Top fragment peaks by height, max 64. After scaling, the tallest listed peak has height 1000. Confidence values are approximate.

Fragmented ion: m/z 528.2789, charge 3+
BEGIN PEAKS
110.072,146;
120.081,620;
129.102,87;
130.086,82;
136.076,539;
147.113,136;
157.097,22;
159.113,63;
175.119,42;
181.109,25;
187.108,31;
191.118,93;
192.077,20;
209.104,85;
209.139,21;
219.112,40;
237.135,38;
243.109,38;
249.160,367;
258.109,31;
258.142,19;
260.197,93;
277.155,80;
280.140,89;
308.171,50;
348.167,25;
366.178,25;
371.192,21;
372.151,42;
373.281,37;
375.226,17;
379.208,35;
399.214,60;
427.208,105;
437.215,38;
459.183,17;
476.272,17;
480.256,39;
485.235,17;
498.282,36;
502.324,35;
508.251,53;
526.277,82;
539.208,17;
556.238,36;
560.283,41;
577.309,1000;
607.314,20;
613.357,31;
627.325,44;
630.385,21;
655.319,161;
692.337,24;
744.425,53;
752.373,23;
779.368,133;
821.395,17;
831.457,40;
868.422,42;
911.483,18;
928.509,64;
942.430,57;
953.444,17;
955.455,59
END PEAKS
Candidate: FAAHVEPSNQEILK
P(correct): 99%
Could also be: none
PTMs: none
Precursor mass error: -0.1 ppm
Explained intensity: 46%
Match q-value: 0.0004
Neutral mass: 1581.815 Da
Peak assignments:
110.072	immonium H
120.081	immonium F
129.102	y(1)-18
130.086	y(1)-17
147.113	y(1)
191.118	a(2)
219.112	b(2)
260.197	y(2)
280.140	internal-AAH
308.171	internal-AHV
348.167	internal-HVE-18
366.178	internal-HVE
371.192	internal-QEI
372.151	internal-NQE
373.281	y(3)
379.208	internal-AAHV
399.214	a(4)
427.208	b(4)
437.215	internal-AHVE
459.183	internal-SNQE
485.235	internal-NQEI
498.282	a(5)
502.324	y(4)
526.277	b(5)
556.238	internal-PSNQE
613.357	y(5)-17
627.325	a(6)
630.385	y(5)
655.319	b(6)
744.425	y(6)
752.373	b(7)
821.395	b(8)-18
831.457	y(7)
911.483	y(8)-17
928.509	y(8)
953.444	b(9)

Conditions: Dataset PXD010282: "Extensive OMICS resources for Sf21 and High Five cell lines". The study covers Spodoptera frugiperda and Trichoplusia ni. Sample details: strain: Sf21; material: cells; extract: tryptic peptides, high pH reversed-phase prefractionated; method: MaxQuant Andromeda peak list, HCD FTMS. The proteins were cleaved with trypsin. Fragment m/z values are singly charged equivalents where a charge could be assigned, and as recorded otherwise.